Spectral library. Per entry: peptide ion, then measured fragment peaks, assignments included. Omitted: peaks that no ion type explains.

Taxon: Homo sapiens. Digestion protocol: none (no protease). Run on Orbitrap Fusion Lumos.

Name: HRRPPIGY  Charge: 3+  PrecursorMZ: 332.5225
```
110.0713|5 <imm H>
136.0757|34 <imm Y>
182.0810|17 <y1>
239.1023|5 <y2>
274.1639|3 <b4^2+>
433.2406|4 <b3-NH3>
450.2675|3 <b3>
530.2927|10 <b4-NH3>
616.3774|43 <a5>
627.3454|8 <b5-NH3>
644.3746|17 <b5>
729.4611|100 <a6>
757.4556|4 <b6>
786.4824|30 <a7>
797.4498|4 <b7-NH3>
814.4773|28 <b7>
```
Probability: 99%

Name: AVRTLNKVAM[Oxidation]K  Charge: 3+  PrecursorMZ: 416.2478
```
129.1022|55 <y1-H2O>
143.1178|22 <a2>
147.1127|14 <y1>
230.1496|11 <y2-CH4SO>
294.1477|15 <y2>
301.1866|26 <y3-CH4SO>
365.1846|47 <y3>
400.2544|32 <y4-CH4SO>
428.2583|22 <b4>
432.7735|13 <b8-H2O^2+>
464.2529|42 <y4>
513.3500|58 <a5>
541.3450|43 <b5>
592.3482|21 <y5>
655.3880|72 <b6>
766.4568|33 <b7-NH3>
783.4822|36 <b7>
865.5302|51 <b8-NH3>
882.5507|40 <b8>
953.5872|12 <b9>
1012.6237|15 <y9-CH4SO>
1036.6241|37 <b10-CH4SO>
1076.6222|14 <y9>
1111.6935|20 <y10-CH4SO>
1175.6908|11 <y10>
1246.7271|100 <precursor>
```
Probability: 99%

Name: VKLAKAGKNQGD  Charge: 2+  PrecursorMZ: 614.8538
```
228.1705|3 <b2>
341.2545|2 <b3>
412.2914|1 <b4>
540.3873|1 <b5>
605.8502|1 <precursor-H2O^2+>
611.4247|1 <b6>
618.2834|3 <y6>
689.3212|5 <y7>
796.5412|1 <b8>
817.4164|5 <y8>
888.4534|8 <y9>
910.5834|1 <b9>
984.5115|2 <y10-NH3>
1001.5374|18 <y10>
1038.6447|4 <b10>
1095.6632|2 <b11>
1129.6311|7 <y11>
1228.6990|100 <precursor>
```
Probability: 99%